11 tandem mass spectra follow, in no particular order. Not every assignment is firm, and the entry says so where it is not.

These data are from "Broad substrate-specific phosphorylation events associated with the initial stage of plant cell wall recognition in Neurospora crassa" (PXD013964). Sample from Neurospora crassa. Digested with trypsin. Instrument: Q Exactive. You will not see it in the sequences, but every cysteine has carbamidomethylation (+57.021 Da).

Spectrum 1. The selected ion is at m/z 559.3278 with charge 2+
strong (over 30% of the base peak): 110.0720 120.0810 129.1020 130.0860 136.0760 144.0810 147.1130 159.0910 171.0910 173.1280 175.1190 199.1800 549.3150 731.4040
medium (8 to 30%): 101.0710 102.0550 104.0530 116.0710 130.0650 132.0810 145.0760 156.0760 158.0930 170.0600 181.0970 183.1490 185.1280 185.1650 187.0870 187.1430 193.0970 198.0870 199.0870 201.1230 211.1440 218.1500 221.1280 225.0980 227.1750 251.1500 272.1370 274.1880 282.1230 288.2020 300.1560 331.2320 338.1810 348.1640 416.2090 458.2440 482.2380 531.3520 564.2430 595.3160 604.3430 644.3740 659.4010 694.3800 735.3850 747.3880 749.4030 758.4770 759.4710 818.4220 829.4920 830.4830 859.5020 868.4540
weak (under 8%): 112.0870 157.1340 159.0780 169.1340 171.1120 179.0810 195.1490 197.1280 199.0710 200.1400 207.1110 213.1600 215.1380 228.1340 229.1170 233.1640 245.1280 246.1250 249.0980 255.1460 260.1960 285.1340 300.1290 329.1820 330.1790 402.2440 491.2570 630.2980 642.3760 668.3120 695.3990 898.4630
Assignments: y1 +K 147.11, y2 +L 260.20, y7 859.50, b3 +KEA 329.18, b4 +S 416.21, y1-H2O 129.10, y1-NH3 130.09, E immonium 102.06, R-NH3 immonium 112.09, W immonium 159.09
Rank 1: KEASVRWLK with an M+1 precursor, probability 50% / anything else, probability 50%

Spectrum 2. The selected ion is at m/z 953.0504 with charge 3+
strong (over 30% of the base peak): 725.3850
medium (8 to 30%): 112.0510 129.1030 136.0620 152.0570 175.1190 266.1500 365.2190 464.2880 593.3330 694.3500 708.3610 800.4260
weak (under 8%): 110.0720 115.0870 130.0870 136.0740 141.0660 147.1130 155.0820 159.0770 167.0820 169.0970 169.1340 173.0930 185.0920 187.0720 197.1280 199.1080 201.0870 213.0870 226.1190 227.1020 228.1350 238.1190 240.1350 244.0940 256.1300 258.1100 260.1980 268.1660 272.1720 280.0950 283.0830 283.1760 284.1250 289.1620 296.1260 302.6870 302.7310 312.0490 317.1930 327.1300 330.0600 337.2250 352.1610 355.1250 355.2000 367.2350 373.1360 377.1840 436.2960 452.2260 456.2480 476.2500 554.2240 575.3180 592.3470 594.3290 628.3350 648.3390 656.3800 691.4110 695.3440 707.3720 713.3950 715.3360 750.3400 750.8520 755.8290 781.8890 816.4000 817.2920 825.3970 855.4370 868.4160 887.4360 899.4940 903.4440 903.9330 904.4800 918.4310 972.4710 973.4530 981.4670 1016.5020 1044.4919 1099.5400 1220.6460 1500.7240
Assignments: y1 +R 175.12, y3 +AA 317.19, y6 +PEI 656.38, y7 +G 713.40, y8 +S 800.43, y9 +V 899.49, y12 +PSH 1220.65, b2 +AD 187.07, b3 +G 244.09, b4 +E 373.14, y19-H3PO4 2+ 868.42, y21-H3PO4 2+ 981.47, b4-H2O 355.13, a2 159.08, H immonium 110.07
Rank 1: ADGEAEGS[Phospho]PESSASGS[Phospho]GPSHVSGPEIAAR with an M+1 precursor, probability 25% / ADGEAEGS[Phospho]PESSAS[Phospho]GSGPSHVSGPEIAAR with an M+1 precursor, probability 25% / ADGEAEGS[Phospho]PESS[Phospho]ASGSGPSHVSGPEIAAR with an M+1 precursor, probability 20% / ADGEAEGS[Phospho]PES[Phospho]SASGSGPSHVSGPEIAAR with an M+1 precursor, probability 15% / anything else, probability 15%
The fragments leave the site open.

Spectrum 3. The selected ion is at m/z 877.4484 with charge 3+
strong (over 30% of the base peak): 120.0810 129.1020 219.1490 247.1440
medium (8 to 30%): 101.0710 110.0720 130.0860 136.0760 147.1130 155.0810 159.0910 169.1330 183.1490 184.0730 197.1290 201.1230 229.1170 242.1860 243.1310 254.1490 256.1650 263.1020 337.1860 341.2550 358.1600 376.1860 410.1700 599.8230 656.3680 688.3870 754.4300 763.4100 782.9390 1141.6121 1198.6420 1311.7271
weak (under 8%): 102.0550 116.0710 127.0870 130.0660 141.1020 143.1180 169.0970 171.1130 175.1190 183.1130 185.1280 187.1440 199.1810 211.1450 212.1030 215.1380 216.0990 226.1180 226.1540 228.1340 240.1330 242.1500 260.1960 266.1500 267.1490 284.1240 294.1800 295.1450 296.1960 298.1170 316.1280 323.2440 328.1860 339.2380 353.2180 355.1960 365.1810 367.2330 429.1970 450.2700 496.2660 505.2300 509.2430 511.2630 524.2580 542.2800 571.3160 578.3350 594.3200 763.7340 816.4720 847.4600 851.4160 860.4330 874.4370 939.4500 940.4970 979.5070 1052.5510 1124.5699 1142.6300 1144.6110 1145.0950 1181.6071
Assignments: y1 +K 147.11, y2 +I 260.20, y6 688.39, y7 +K 816.47, y10 +PNN 1141.61, y10 2+ 571.32, y11 +G 1198.64, y11 2+ 599.82, y12 +L 1311.73, y12 2+ 656.37, y14 2+ +PV 754.43, y15 2+ +G 782.94, y16 2+ +E 847.46, y17 2+ +W 940.50, b2 +VF 247.14, b4 +FD 509.24, y1-H2O 129.10, y1-NH3 130.09, y2-H2O 242.19, y11-NH3 1181.61, y19-H2O 2+ 1052.55, a2 219.15, int GP-CO 127.09, int LG-CO 143.12, int GP 155.08, int PV-CO 169.13, int LG 171.11, int PV 197.13, int DL-CO 201.12, int PN 212.10, int KP 226.15, int DL 229.12, int GPV 254.15, int FD 263.10, int FF-CO 267.15, int EGP 284.12, int FF 295.15, int EW-H2O 298.12, int EW 316.13, int DLE 358.16, int GPVL 367.23, int FDL 376.19, int FFD 410.17, int PTSE[Methyl] 429.20, int FDLE 505.23, int PTSE[Methyl]I 542.28, E immonium 102.06, F immonium 120.08, W immonium 159.09
Rank 1: VFFDLEWEGPVLGPNNKPTSE[Methyl]IK, probability 85% / anything else, probability 15%

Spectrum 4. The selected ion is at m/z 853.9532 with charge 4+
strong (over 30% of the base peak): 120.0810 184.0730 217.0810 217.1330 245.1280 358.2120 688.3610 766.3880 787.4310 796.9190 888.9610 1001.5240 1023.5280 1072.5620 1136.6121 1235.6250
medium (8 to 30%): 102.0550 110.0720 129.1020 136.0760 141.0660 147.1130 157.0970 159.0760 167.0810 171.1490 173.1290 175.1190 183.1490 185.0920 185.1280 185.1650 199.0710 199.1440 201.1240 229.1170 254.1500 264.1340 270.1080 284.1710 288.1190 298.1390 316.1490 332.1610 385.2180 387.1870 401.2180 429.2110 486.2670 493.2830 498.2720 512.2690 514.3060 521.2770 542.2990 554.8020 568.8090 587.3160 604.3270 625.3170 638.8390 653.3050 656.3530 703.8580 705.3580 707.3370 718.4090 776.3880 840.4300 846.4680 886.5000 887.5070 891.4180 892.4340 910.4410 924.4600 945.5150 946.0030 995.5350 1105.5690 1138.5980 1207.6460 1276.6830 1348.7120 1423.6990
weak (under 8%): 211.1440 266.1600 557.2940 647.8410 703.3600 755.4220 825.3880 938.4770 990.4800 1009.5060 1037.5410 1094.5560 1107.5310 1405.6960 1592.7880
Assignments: y1 +K 147.11, y2 +H 284.17, y10 1207.65, y10 2+ 604.33, y11 2+ +S 647.84, y1-H2O 129.10, y2-H2O 266.16, y11-H2O 1276.68, y11-H2O 2+ 638.84, y12-NH3 1405.70, y12-NH3 2+ 703.36, b20-H2O 2+ 1094.56, E immonium 102.06, H immonium 110.07, F immonium 120.08, Y immonium 136.08, y12-NH3 2+ isotope 703.86
Rank 1: IGAVQPSQKAFLLNCLYSQSVN[Deamidated]EWAIPLHK, probability 35% / anything else, probability 65%

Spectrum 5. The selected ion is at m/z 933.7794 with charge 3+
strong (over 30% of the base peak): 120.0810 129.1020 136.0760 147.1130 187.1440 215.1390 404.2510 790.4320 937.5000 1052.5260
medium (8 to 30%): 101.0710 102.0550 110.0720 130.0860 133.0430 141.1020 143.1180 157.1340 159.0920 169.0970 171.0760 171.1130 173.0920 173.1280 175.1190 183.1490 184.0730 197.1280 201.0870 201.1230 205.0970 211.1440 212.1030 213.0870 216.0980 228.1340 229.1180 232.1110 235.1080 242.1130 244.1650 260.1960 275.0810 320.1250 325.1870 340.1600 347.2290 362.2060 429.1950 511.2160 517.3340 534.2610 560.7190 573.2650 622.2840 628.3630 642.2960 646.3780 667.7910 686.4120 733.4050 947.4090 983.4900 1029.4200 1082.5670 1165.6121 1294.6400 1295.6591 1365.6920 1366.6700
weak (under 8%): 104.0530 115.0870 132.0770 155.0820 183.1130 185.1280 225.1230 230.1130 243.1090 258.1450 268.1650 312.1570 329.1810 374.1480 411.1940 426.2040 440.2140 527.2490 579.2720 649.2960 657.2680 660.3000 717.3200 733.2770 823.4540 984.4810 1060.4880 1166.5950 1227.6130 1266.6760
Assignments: y1 +K 147.11, y2 +I 260.20, y3 +S 347.23, y4 +G 404.25, y5 +L 517.33, y6 +E 646.38, y7 +S 733.41, y8 +G 790.43, y9 +F 937.50, y10 +D 1052.53, y11 +L 1165.61, y12 +E 1294.64, y13 +A 1365.69, b2 +TI 215.14, b3 +F 362.21, b5 +GD 534.26, b10 947.41, b11 +L 1060.49, y1-H2O 129.10, y1-NH3 130.09, y6-H2O 628.36, b2-H2O 197.13, b6-H2O 573.27, b7-H2O 660.30, b8-H2O 717.32, a2 187.14, int VA-CO 143.12, int GP 155.08, int VA 171.11, int AE-CO 173.09, int SI-CO 173.13, int SI-H2O 183.11, int AE 201.09, int SI 201.12, int FG 205.10, int PD 213.09, int LN 228.13, int DL 229.12, int SGP 242.11, int LGS 258.15, int NC 275.08, int FGD 320.13, int NCV 374.15, int AELD 429.20, int PDLN 440.21, E immonium 102.06, F immonium 120.08, C(cam) immonium 133.04
Rank 1: TIFGDGSGPDLNCVAELDFGSELGSIK with an M+1 precursor, probability 95% / TIFGDGSGPDLN[Deamidated]CVAELDFGSELGSIK, probability 5%
Deamidation and a 13C precursor both add about 1 Da.

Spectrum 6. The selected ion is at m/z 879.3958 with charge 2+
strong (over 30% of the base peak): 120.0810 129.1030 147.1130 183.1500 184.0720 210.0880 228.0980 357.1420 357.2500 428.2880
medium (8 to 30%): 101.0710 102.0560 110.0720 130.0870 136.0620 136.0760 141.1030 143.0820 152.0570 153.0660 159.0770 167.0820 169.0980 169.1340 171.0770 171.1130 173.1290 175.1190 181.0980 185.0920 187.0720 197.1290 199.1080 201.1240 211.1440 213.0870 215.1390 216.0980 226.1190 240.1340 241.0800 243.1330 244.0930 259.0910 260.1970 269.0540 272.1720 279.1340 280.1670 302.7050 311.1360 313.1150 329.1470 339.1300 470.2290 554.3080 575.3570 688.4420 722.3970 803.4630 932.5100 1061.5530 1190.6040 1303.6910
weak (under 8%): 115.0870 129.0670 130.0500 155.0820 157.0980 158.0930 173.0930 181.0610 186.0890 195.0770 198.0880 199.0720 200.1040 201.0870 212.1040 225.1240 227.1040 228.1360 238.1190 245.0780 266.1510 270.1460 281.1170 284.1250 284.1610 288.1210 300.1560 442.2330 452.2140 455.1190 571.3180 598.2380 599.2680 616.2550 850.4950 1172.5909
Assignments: y1 +K 147.11, y2 +L 260.20, y3 +P 357.25, y4 +A 428.29, y5 +F 575.36, y6 +L 688.44, y7 +D 803.46, y8 +E 932.51, y9 +E 1061.55, y10 +E 1190.60, y11 +I 1303.69, b2 +S[Phospho]T 269.05, b4 +GE 455.12, y1-H2O 129.10, y1-NH3 130.09, y10-H2O 1172.59, b2-H3PO4 171.08, b3-H3PO4 228.10, b4-H3PO4 357.14, b5-H3PO4 470.23, b6-H3PO4 599.27, int TGE 288.12, int GEI 300.16, E immonium 102.06, F immonium 120.08
Rank 1: S[Phospho]TGEIEEEDLFAPLK, probability 65% / ST[Phospho]GEIEEEDLFAPLK, probability 35%
The fragments leave the site open.

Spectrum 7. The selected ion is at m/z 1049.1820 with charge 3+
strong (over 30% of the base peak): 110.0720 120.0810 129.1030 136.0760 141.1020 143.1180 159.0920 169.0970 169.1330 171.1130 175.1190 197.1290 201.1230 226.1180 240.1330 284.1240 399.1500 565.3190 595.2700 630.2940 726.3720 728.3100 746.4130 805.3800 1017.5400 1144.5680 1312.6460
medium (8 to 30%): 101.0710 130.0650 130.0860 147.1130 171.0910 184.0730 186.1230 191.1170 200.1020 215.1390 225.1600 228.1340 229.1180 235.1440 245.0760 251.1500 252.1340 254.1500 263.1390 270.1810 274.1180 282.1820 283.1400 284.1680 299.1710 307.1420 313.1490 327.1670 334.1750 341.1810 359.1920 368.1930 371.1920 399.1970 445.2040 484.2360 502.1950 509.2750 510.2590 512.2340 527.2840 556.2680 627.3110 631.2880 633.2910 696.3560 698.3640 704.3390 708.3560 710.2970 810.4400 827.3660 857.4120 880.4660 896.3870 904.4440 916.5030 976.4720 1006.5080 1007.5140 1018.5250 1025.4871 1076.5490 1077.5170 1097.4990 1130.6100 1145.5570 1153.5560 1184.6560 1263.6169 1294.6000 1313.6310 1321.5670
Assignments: y1 +K 147.11, y2 +H 284.17, y3 +D 399.20, y3 2+ 200.10, y5 +SF 633.29, y6 +A 704.34, y7 +T 805.38, y8 +V 904.44, y9 +I 1017.54, y9 2+ 509.28, y10 +I 1130.61, y21 2+ 1153.56, b2 +VA 171.11, b3 +V 270.18, y1-H2O 129.10, y1-NH3 130.09, y21-H2O 2+ 1144.57, a2 143.12, int TTGV 359.19, int EQI 371.19, Q immonium 101.07, H immonium 110.07, F immonium 120.08, W immonium 159.09
Rank 1: VAVPVENEDGTTGVSWDEQIIVTASFDHK with an M+2 precursor, probability 85% / anything else, probability 15%

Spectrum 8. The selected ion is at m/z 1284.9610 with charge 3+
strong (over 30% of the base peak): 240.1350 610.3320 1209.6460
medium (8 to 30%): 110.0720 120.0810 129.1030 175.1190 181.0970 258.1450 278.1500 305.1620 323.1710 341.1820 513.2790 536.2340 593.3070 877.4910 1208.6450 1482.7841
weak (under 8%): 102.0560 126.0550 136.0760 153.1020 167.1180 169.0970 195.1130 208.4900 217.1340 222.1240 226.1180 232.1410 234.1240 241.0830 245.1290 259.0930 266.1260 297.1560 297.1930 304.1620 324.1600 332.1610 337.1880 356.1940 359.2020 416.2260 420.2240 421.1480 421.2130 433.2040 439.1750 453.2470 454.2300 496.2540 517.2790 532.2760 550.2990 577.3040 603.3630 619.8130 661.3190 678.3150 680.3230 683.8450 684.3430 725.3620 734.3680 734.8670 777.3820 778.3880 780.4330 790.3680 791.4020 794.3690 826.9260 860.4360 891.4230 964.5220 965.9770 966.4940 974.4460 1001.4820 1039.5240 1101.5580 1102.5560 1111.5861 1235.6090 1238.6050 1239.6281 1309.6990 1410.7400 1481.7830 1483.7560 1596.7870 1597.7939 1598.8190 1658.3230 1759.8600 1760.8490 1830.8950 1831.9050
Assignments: no assignments
Rank 1: not identified

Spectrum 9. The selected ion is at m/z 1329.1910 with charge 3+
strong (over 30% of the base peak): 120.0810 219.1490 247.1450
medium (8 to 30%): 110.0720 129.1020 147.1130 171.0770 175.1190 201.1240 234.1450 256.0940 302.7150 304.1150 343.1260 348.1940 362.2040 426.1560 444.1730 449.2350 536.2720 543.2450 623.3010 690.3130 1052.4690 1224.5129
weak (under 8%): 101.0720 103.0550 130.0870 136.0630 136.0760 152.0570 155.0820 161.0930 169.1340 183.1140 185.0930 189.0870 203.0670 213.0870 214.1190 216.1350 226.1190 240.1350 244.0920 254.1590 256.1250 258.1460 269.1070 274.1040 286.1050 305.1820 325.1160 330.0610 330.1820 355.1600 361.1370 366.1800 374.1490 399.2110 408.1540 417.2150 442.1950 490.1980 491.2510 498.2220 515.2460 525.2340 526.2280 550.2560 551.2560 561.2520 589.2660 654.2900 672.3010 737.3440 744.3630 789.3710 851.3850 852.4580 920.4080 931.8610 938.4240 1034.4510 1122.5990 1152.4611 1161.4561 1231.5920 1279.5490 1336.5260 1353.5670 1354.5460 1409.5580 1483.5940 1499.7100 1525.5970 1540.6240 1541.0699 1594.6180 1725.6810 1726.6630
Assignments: y1 +K 147.11, y2 +S 234.15, y3 +A 305.18, y4 +G 362.20, y5 +S 449.24, y6 +S 536.27, y7 +S 623.30, y8 +N 737.34, y9 +N 851.39, y10 +S 938.42, y13 +GDN 1224.51, y14 +E 1353.57, y16 +GD 1525.60, b2 +FV 247.15, b3 +T 348.19, b5 +SD 550.26, b10 1052.47, b26 2+ 1409.56, y1-H2O 129.10, y1-NH3 130.09, y2-H2O 216.14, y10-H2O 920.41, y14-NH3 1336.53, y17-H3PO4 1594.62, y18-H3PO4 1725.68, y19-H3PO4 2+ 931.86, y29-H3PO4 2+ 1483.59, y30-H3PO4 2+ 1540.62, y34-H3PO4 2+ 1726.66, b3-H2O 330.18, b4-H2O 417.22, b6-H2O 589.27, b7-H2O 690.31, b8-H2O 789.37, b10-H2O 1034.45, a2 219.15, int TS-CO 161.09, int TS-H2O 171.08, int VT-H2O 183.11, int TS 189.09, int VT 201.12, int SD 203.07, int VN 214.12, int GTV-H2O 240.14, int QD 244.09, int DGT-H2O 256.09, int GTV 258.15, int HM 269.11, int DGT 274.10, int TSD-H2O 286.11, int TSD 304.12, int TSDG 361.14, int EVH 366.18, int NMQ 374.15, Q immonium 101.07, H immonium 110.07, F immonium 120.08, b5 isotope 551.26
Rank 1: FVTSDGTVNMQDSAIDDEVHMS[Phospho]GDEGDNSNNSSSGASK with an M+1 precursor, probability 90% / FVTSDGTVNMQDS[Phospho]AIDDEVHMSGDEGDNSNNSSSGASK with an M+1 precursor, probability 10%
The fragments leave the site open.

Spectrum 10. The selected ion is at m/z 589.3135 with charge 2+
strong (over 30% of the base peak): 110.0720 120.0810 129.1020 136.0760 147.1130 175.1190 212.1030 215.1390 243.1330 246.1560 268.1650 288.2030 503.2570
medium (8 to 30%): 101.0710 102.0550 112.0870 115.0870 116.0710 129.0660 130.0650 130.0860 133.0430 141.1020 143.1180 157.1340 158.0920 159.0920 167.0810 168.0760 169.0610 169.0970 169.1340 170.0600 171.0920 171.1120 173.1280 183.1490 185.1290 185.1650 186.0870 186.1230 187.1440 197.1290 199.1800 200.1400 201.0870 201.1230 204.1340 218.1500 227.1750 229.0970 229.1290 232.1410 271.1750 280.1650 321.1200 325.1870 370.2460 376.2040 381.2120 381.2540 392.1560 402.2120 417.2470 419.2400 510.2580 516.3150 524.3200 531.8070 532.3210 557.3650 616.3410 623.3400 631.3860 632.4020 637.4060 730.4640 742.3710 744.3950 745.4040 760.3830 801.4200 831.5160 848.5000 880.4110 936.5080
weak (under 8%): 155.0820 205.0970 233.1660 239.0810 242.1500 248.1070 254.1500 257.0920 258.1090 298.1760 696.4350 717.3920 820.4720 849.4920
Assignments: y1 +R 175.12, y3 +PF 419.24, y4 +I 532.32, y5 +V 631.39, y6 +V 730.46, y7 +T 831.52, b2 +QG 186.09, y3-NH3 402.21, b2-H2O 168.08, b2-NH3 169.06, a1 101.07, a2 158.09, R-NH3 immonium 112.09, F immonium 120.08, C(cam) immonium 133.04
Rank 1: QGCTVVIPFR with an M+1 precursor, probability 99%

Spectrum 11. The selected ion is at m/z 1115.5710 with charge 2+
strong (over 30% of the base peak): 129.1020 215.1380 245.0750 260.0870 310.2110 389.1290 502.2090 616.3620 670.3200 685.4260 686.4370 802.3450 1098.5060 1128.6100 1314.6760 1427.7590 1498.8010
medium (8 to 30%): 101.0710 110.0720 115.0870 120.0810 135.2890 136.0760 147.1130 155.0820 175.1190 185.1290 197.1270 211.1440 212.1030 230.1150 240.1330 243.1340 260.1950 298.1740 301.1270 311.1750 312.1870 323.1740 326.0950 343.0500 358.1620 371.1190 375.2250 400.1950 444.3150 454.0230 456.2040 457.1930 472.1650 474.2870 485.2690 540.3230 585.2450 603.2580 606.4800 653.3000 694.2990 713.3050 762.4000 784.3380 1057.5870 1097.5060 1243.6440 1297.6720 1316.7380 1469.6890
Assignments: y1 +K 147.11, y2 +L 260.20, y4 +AI 444.32, y6 +GD 616.36, y10 1057.59, y11 +A 1128.61, y12 +D 1243.64, y13 +A 1314.68, y14 +L 1427.76, y15 +A 1498.80, b3 +SGD 260.09, b4 +E 389.13, b5 +L 502.21, b6 +T 603.26, b8 +QA 802.35, y1-H2O 129.10, y13-NH3 1297.67, b4-H2O 371.12, b6-H2O 585.25, b7-H2O 713.31, b8-H2O 784.34, Q immonium 101.07
Rank 1: SGDELTQALADANAQKGDAILK with an M+1 precursor, probability 99%